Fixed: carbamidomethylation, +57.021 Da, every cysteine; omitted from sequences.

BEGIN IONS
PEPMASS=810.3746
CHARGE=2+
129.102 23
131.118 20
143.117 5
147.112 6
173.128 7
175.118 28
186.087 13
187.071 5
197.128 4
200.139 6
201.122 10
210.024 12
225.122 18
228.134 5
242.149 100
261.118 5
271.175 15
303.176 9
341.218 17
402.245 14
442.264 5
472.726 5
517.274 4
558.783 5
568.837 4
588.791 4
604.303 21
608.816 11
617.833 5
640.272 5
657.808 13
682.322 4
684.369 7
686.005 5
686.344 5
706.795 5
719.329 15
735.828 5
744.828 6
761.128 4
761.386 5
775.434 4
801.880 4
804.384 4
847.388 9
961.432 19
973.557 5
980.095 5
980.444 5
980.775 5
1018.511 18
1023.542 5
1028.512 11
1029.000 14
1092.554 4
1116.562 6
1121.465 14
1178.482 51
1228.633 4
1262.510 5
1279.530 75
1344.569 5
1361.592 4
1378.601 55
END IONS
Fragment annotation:
- y1, 175.118
- y2, 303.176
- y3, 402.245
- y4, 517.274
- y5, 604.303
- y6, 719.329
- y7, 847.388
- y8, 961.432
- y9, 1121.465
- y10, 1178.482
- y11, 1279.530
- y11^2, 640.272
- y12, 1378.601
- b2, 242.149
- b3, 341.218
- b4, 442.264
- y11-NH3, 1262.510
- y13-H2O^2, 744.828
- b2-NH3, 225.122
- internal-VT-CO, 173.128
- internal-QV-CO, 200.139
- internal-VT, 201.122
- internal-QV, 228.134
Peptide matches:
- IQVTGCNQDSDVQR, probability 0.99
Molecular formula: C63H106N22O26S
Backbone bonds with an ion: 12 of 13
Source protein: Adrenocortical dysplasia protein (Acd, Q5EE38)
Position in protein: 131-144
Protein's organism: Mus musculus
Precursor neutral mass: 1618.735 Da
Order not shown by the fragments: I1-Q2

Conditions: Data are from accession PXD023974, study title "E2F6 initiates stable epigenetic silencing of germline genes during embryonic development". The sample analysed here came from Mus musculus. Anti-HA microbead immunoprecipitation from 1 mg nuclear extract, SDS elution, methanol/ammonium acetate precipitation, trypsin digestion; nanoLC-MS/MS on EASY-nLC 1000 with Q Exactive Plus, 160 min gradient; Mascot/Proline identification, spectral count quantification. Sample details: strain: E14TG2a embryonic stem cells; material: nuclear extract; genotype: 3xHA-E2F6 expressing; treatment: anti-HA immunoprecipitation. Instrument of acquisition: Q Exactive Plus.